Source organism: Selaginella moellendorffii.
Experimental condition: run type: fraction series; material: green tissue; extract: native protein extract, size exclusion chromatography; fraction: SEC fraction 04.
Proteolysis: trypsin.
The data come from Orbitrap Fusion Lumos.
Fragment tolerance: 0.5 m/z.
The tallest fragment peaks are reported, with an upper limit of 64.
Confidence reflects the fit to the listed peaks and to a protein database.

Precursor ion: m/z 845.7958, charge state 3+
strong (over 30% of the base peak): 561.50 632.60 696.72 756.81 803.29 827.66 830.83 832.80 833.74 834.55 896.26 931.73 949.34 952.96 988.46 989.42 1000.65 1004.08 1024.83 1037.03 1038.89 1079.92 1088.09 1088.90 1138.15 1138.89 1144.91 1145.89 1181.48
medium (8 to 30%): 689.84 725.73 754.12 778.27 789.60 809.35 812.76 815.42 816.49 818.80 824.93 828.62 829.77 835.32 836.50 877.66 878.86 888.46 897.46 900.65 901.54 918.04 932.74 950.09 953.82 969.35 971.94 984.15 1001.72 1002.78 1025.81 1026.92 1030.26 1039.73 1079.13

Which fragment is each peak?
y5 561.50 | y6 632.60 | b13^2 696.72 | y16^2 756.81 | b16^2 803.29 | b8 877.66 | b18^2 896.26 | y9 931.73 | y9 iso1 932.74 | b19^2 952.96 | b20^2 988.46 | b9 1024.83 | b9 iso1 1025.81 | b21^2 1038.89 | y12 1144.91 | y12 iso1 1145.89 | b24^2 1181.48

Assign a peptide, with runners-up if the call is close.
HPGIPYIVFPGNVGGVDALATVVSR, 0.99

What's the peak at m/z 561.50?
At m/z 561.50: y5, corresponding to the last 5 residues (TVVSR), charge 1+.

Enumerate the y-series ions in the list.
y5, y6, y9, y12 and y16.

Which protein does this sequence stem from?
AP2/ERF domain-containing protein (SELMODRAFT_446761, D8SU30), residues 1083 to 1107 (not unique: other genes encoding it, 1).

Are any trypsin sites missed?
None present.